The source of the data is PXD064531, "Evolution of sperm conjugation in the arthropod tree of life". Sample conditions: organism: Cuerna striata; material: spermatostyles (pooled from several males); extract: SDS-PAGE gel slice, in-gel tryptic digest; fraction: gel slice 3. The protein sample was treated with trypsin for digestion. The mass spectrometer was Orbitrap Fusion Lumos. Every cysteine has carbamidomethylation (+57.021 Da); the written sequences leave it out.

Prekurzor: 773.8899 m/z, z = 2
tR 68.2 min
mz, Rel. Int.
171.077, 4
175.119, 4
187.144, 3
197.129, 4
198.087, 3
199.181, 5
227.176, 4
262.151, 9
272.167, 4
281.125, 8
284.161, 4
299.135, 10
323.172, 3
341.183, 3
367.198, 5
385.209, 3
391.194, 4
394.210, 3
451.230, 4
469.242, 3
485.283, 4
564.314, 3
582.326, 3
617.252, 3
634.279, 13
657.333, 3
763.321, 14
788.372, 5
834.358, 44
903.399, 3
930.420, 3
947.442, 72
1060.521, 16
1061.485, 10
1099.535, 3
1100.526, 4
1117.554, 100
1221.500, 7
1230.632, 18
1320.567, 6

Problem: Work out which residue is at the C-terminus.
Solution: Arginine (R)

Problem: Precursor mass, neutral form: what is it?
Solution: Take the m/z, subtract 1.00728, multiply what remains by 2, and you get 1545.765 Da.

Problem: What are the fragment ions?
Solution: y1 +R (175.119); y2 +S (262.151); y3 +E (391.194); y5 +NE (634.279); y6 +E (763.321); y7 +A (834.358); y8 +L (947.442); y9 +I (1060.521); y10 +G (1117.554); y11 +L (1230.632); y5-NH3 (617.252); y8-NH3 (930.420); y10-H2O (1099.535); y10-NH3 (1100.526); y12-H2O++ (657.333); b3-H2O (198.087); b4-H2O (299.135); b6-H2O (469.242); b7-H2O (582.326)

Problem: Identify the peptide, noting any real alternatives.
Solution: GASTLGILAENEESR, confident
Probably mixed in: LIVCGTDMGDNVPR, 2+, precursor 773.87. Ions: b2 (227.176); y4 (485.283); y7 (788.372); y8 (903.399); y11 (1221.500); y12 (1320.567)